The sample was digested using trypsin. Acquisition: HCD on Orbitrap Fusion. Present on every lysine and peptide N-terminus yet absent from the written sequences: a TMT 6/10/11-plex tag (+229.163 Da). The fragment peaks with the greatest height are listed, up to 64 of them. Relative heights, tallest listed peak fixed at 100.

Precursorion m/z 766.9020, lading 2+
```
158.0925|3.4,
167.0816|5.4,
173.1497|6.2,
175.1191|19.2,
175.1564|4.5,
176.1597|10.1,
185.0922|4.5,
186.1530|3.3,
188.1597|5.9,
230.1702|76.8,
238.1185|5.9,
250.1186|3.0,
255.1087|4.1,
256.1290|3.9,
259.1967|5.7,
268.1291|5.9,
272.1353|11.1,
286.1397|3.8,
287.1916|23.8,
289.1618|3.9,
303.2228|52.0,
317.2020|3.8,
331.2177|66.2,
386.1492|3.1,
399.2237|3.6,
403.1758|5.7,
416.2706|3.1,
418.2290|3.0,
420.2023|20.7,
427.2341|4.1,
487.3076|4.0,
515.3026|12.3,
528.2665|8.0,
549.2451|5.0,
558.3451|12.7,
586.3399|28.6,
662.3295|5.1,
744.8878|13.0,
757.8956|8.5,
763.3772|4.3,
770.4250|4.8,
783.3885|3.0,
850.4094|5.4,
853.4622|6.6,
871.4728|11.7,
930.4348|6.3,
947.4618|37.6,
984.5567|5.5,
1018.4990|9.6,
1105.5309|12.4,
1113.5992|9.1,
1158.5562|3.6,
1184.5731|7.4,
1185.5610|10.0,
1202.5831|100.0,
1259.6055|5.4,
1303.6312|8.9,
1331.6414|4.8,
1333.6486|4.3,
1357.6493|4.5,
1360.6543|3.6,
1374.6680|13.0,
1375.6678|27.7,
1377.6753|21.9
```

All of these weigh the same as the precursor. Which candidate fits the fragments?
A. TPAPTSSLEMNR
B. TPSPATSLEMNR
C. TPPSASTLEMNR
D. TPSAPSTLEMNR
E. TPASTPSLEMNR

D (TPSAPSTLEMNR). Matched b and y ions: 11 for A, 14 for B, 14 for C, 18 for D and 13 for E.

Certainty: 99%
Assigned peaks: 175.1191 is y1 +R, 289.1618 is y2 +N, 420.2023 is y3 +M, 549.2451 is y4 +E, 662.3295 is y5 +L, 763.3772 is y6 +T, 850.4094 is y7 +S, 947.4618 is y8 +P, 1018.4990 is y9 +A, 1105.5309 is y10 +S, 1202.5831 is y11 +P, 331.2177 is b1 +T, 515.3026 is b3 +PS, 586.3399 is b4 +A, 770.4250 is b6 +PS, 871.4728 is b7 +T, 984.5567 is b8 +L, 1113.5992 is b9 +E, 158.0925 is y1-NH3, 272.1353 is y2-NH3, 403.1758 is y3-NH3, 930.4348 is y8-NH3, 1184.5731 is y11-H2O, 1185.5610 is y11-NH3, 853.4622 is b7-H2O, 303.2228 is a1, 487.3076 is a3, 558.3451 is a4, 757.8956 is precursor-H2O 2+, 167.0816 is int PS-H2O, 185.0922 is int PS, 238.1185 is int PSA-H2O, 256.1290 is int PSA, 268.1291 is int PST-H2O, 286.1397 is int PST, 399.2237 is int PSTL, 528.2665 is int PSTLE, 230.1702 is whole tag